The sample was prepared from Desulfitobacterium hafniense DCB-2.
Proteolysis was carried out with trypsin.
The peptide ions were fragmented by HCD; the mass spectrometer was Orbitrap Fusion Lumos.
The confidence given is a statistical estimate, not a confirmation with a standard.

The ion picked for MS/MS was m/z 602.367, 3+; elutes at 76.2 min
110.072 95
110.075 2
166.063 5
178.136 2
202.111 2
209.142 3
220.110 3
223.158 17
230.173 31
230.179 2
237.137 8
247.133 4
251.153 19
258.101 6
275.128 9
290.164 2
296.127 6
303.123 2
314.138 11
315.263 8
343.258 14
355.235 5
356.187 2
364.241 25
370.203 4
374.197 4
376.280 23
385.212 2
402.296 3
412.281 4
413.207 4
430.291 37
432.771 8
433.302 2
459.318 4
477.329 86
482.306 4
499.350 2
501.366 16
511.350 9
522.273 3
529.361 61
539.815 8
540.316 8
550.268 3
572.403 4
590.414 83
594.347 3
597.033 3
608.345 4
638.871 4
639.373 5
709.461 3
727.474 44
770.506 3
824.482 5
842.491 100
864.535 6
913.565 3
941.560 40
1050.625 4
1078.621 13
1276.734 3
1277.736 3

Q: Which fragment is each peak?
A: 842.49 (b6), 110.07 (imm. H), 477.33 (y2), 590.41 (y3), 529.36 (b3), 727.47 (y4), 941.56 (b7), 430.29 (b2), 230.17 (tag ion), 364.24 (y4++), 376.28 (y1), 251.15 (HL internal), 223.16 (HL-CO internal), 501.37 (a3), 343.26 (b1), 1078.62 (b8), 314.14 (PTD internal), 275.13 (HH internal), 511.35 (b3-H2O), 432.77 (y5++), 540.32 (b8++ isotope), 237.14 (VH internal), 315.26 (a1), 539.82 (b8++), 296.13 (PTD-H2O internal), 864.54 (y5), 355.24 (y4-H2O++), 639.37 (y9++ isotope), 824.48 (b6-H2O), 374.20 (VHH internal), 459.32 (y2-H2O), 247.13 (HH-CO internal), 638.87 (y9++), 1050.63 (a8), 608.35 (b9++), 572.40 (y3-H2O), 412.28 (b2-H2O), 413.21 (VPTD internal), 482.31 (y6++), 550.27 (PTDVH internal), 1277.74 (y9 isotope), 709.46 (y4-H2O), 913.57 (a7), 402.30 (a2), 209.14 (VH-CO internal), 1276.73 (y9), 385.21 (SVPT internal)

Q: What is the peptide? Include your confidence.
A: [TMT6plex]-LSVPTDVHHLTK[TMT6plex]
P(correct): 99%
Close rivals: n/a